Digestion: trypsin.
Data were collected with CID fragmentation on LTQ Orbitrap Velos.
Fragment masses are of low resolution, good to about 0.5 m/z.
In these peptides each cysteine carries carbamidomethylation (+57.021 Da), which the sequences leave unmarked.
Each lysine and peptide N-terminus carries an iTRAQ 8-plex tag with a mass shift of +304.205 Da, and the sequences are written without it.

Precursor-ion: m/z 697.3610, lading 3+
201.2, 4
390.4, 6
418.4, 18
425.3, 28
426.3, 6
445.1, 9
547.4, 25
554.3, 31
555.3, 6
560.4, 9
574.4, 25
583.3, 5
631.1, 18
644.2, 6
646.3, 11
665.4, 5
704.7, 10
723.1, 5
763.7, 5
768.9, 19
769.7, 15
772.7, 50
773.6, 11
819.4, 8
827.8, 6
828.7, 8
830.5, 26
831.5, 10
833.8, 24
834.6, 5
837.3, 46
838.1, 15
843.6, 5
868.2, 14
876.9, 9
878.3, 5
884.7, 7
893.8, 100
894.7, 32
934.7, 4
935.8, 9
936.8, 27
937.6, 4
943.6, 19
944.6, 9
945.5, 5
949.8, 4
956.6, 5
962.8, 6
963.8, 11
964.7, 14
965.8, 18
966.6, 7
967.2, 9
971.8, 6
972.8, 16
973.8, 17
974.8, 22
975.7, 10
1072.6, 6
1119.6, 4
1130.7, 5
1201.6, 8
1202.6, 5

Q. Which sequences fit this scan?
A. IEVSREEIFEESYR
Match confidence: very high

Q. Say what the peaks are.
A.
772.7: y12(2+)
837.3: y13(2+)
554.3: y4
425.3: y3
830.5: y6
574.4: b7(2+)
547.4: b2
833.8: b11(2+)
768.9: b10(2+)
943.6: y7
418.4: b1
631.1: b8(2+)
868.2: b12-H2O(2+)
646.3: b3
704.7: b9(2+)
831.5: y6 iso1
944.6: y7 iso1
876.9: b12(2+)
1201.6: y9
555.3: y4 iso1
1072.6: y8
426.3: y3 iso1
390.4: a1
723.1: y11(2+)
1202.6: y9 iso1
1130.7: b7-NH3
665.4: y5-H2O

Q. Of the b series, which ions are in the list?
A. b1, b2, b3, b7, b8, b9, b10, b11 and b12.

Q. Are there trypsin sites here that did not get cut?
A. 1; cleavage was missed after R5.

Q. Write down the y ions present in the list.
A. y3, y4, y6, y7, y8, y9, y11, y12 and y13.

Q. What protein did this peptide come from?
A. HECT-type E3 ubiquitin transferase (Smurf2, A0A8I5ZUV2, Rattus norvegicus), residues 620 to 633 (not unique: other genes encoding it, 1).